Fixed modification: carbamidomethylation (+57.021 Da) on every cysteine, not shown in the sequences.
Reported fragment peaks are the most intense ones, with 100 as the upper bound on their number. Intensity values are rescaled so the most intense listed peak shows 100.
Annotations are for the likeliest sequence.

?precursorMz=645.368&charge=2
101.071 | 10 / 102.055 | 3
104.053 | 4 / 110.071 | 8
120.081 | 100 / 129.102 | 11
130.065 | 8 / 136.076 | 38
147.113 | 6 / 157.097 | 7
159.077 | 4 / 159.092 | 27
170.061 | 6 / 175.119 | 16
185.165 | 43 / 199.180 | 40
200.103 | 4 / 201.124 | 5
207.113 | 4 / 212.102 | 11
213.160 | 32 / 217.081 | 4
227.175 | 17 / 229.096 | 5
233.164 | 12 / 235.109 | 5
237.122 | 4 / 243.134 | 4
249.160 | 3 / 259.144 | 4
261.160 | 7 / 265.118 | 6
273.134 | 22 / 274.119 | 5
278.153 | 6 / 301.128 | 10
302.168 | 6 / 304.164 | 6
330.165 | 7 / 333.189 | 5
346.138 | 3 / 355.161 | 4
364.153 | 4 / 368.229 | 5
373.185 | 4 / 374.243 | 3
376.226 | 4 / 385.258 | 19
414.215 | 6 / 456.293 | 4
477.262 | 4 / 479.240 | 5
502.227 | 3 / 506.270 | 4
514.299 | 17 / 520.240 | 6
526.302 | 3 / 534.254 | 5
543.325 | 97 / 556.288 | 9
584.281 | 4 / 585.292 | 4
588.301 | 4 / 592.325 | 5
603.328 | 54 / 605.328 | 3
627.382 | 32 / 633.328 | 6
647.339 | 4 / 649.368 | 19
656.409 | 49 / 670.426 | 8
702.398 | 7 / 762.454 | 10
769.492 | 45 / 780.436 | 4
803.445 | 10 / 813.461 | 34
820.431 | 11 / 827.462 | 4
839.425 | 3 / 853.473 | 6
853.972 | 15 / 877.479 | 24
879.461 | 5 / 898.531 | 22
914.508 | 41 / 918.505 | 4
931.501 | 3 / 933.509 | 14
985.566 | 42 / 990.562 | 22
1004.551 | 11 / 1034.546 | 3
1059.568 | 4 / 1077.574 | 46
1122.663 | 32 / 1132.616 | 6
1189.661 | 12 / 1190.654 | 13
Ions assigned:
| m/z | ion |
|---|---|
| 175.119 | y1 +R |
| 385.258 | y3 +PL |
| 514.299 | y4 +E |
| 627.382 | y5 +L |
| 813.461 | y6 +W |
| 914.508 | y7 +T |
| 1077.574 | y8 +Y |
| 1190.654 | y9 +L |
| 213.160 | b2 +VL |
| 376.226 | b3 +Y |
| 368.229 | y3-NH3 |
| 1059.568 | y8-H2O |
| 185.165 | a2 |
| 102.055 | E immonium |
| 136.076 | Y immonium |
| 159.092 | W immonium |
Putative peptide: VLYTWLEPLR
ID confidence: 0.99
Other possibilities: none
Elemental formula: C63H96N14O15
Bonds covered: 8 of 9
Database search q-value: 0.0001
Precursor neutral mass: 1288.721 Da
Residues the ladder does not order: P8-L9
Probable second peptide in the scan: VGFSELLPLGTR, 2+, precursor 644.87. Ions: b2 157.097, b3 304.164, y3 333.189, b5 520.240, y5 543.325, b6 633.328, y6 656.409, y7 769.492, y8 898.531, y9 985.566, y11 1189.661

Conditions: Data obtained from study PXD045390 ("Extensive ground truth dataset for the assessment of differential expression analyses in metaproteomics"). Protease for the digest: trypsin. The measurements used Orbitrap Exploris 480 as the mass spectrometer and HCD for fragmentation.